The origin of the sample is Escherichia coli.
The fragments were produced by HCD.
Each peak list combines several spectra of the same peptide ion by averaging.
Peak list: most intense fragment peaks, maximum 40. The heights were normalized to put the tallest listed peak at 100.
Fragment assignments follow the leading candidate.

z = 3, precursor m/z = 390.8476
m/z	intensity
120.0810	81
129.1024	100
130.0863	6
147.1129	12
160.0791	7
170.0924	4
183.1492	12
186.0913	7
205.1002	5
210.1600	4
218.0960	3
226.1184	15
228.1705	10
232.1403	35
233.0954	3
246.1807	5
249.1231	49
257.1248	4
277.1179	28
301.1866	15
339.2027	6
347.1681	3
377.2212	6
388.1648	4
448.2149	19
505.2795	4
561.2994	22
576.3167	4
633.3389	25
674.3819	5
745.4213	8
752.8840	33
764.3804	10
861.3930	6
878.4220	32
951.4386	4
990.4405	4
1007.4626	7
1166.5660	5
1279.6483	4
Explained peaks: 147.1129 is y1+, 246.1807 is y2+, 377.2212 is y3+, 505.2795 is y4+, 576.3167 is y5+, 633.3389 is y6+, 277.1179 is b2+, 129.1024 is y1-H2O+, 130.0863 is y1-NH3+, 228.1705 is y2-H2O+, 249.1231 is a2+, 257.1248 is GAQ internal, 388.1648 is GAQM internal, 120.0810 is immonium F
Leading candidate: FENM(+15.99)GAQMVK
How sure: 99%
Runners-up: -
Monoisotopic mass: 1169.5209 Da | Source protein: Chaperonin GroEL (groEL, P0A6F5) | Residues: 66-75 | Species: Escherichia coli | Stretches of unproven order: F1-E2, N3-M4